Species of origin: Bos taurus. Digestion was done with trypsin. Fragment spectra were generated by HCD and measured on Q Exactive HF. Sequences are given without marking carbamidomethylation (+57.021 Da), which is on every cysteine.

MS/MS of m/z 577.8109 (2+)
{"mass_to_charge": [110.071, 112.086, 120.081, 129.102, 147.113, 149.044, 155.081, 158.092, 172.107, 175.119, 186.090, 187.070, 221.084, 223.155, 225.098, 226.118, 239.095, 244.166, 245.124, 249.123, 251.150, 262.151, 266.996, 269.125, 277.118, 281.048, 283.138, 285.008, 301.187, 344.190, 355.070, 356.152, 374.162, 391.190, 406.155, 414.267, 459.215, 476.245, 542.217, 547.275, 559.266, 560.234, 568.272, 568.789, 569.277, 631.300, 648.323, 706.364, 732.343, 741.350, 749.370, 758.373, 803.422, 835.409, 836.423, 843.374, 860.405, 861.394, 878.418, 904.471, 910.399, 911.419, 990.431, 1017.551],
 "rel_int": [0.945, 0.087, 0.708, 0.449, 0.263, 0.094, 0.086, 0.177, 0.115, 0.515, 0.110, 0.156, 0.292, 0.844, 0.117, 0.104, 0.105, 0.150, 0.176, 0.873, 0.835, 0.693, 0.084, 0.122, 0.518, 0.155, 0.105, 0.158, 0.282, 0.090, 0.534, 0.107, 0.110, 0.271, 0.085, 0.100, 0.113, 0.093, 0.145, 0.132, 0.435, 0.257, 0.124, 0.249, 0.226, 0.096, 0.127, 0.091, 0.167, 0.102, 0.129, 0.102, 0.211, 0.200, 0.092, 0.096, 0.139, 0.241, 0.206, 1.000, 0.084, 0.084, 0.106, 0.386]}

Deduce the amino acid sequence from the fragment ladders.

A neutral mass of 1153.607 Da follows from the precursor at m/z 577.8109 with charge 2+.

y ladder (C-terminus first), start = water + proton (19.018):
y1 147.113: +128.095 = K
y2 244.166: +97.053 = P
y3 301.187: +57.021 = G
y4 414.267: +113.080 = L/I
y 803.422: +389.155 = an unresolved gap
y 904.471: +101.049 = T
y 1017.551: +113.080 = L/I
Mass difference, last y ion to MH+: 137.06 = H

b ions read from the N-terminal end; the starting point is a proton (1.007):
b2 251.150: +250.143 = tentatively H + L/I, order unknown
b 741.350: +490.200 = an unresolved gap

That gives HLT(389.155 Da)LGPK; these steps do not settle the rest. L stands for leucine or isoleucine, which have the same mass.

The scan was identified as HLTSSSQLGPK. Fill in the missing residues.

Gap 389.155 -> SSSQ (389.155)
Its calculated mass is 1153.609 Da, and the precursor gives 1153.607.

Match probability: 0.99
Assigned peaks: y1 at 147.113 | y2 at 244.166 | y3 at 301.187 | y4 at 414.267 | y8 at 803.422 | y9 at 904.471 | y10 at 1017.551 | b2 at 251.150 | b7 at 741.350 | y1-H2O at 129.102 | b8-H2O at 836.423 | a2 at 223.155 | immonium H at 110.071